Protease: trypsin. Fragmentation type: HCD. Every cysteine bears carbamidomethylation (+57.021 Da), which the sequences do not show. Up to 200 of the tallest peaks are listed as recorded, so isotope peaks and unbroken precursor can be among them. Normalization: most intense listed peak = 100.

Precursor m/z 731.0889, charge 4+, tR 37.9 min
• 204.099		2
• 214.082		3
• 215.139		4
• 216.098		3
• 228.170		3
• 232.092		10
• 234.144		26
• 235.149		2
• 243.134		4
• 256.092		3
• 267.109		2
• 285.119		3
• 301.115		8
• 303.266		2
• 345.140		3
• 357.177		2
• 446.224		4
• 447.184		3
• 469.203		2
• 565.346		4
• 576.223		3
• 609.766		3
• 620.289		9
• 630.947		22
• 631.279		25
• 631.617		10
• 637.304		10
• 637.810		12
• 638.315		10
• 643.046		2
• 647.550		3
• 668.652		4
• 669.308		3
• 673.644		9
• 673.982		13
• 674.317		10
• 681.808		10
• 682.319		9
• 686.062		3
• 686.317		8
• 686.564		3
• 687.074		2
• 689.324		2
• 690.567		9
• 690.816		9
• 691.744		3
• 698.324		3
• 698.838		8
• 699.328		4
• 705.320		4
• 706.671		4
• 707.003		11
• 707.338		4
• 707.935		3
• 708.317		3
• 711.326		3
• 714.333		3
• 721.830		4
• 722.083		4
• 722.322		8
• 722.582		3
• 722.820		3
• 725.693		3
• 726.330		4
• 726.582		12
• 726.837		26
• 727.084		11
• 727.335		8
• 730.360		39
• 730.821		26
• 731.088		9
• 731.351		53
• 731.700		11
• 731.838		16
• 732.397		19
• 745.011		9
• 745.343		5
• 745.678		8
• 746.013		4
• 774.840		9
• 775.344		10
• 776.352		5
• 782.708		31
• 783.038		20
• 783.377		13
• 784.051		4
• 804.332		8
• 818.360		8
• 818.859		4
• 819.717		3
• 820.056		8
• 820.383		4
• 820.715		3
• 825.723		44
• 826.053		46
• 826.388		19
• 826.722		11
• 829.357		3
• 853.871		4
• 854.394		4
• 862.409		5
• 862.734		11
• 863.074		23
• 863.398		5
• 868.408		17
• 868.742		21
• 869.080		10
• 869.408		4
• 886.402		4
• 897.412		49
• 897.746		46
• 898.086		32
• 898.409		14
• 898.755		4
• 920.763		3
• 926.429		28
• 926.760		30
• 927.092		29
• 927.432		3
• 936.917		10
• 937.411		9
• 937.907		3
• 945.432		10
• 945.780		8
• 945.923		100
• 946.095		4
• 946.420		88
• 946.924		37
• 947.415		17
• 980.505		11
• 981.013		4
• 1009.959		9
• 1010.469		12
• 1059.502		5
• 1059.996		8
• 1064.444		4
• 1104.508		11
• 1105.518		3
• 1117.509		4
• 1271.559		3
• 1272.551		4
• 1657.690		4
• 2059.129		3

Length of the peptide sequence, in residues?
It contains 28 residues.

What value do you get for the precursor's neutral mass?
2920.326 Da = 4 × (m/z − 1.00728).

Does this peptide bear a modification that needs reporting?
None to report.

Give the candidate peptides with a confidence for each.
SGSSQELDVKPSASPQERSESDSSPDSK (prob. 99%)

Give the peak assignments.
y18++: 945.923
y18++ M+1: 946.420
y25+++: 897.412
y23+++ M+1: 826.053
y25+++ M+1: 897.746
y23+++: 825.723
y18++ M+2: 946.924
y25+++ M+2: 898.086
y22+++: 782.708
y26+++ M+1: 926.760
y26+++ M+2: 927.092
y26+++: 926.429
y2+: 234.144
parent-NH3++++: 726.837
y18+++ M+1: 631.279
y18+++: 630.947
y24+++ M+1: 868.742
y22+++ M+1: 783.038
y23+++ M+2: 826.388
y24+++: 868.408
y19+++ M+1: 673.982
y22+++ M+2: 783.377
y19++ M+1: 1010.469
parent-H2O++++: 726.582
y23+++ M+3: 826.722
parent-NH3++++ M+1: 727.084
y14++ M+1: 775.344
y27+++: 945.432
y18-H2O++: 936.917
y24+++ M+2: 869.080
y18+++ M+2: 631.617
y19+++ M+2: 674.317
b3+: 232.092
y19+++: 673.644
y21+++: 745.011
y14++: 774.840
parent++++: 731.088
y19++: 1009.959
y18-H2O++ M+1: 937.411
y6+: 620.289
b4-H2O+: 301.115
int(PQERSE): 727.335
y20++ M+1: 1059.996
y21+++ M+2: 745.678
y15++: 818.360
b8+: 804.332
y21+++ M+1: 745.343
y20++: 1059.502
y4+: 446.224
y20+++: 706.671
y15++ M+1: 818.859
y16++: 853.871
int(EL): 243.134
int(EL-CO): 215.139
y24+++ M+3: 869.408
y21+++ M+3: 746.013
b3-H2O+: 214.082
y26+++ M+3: 927.432
int(SQ): 216.098
int(VK): 228.170
int(SQE): 345.140
b6+: 576.223
y18-H2O++ M+2: 937.907
b5+: 447.184
y2+ M+1: 235.149
a3+: 204.099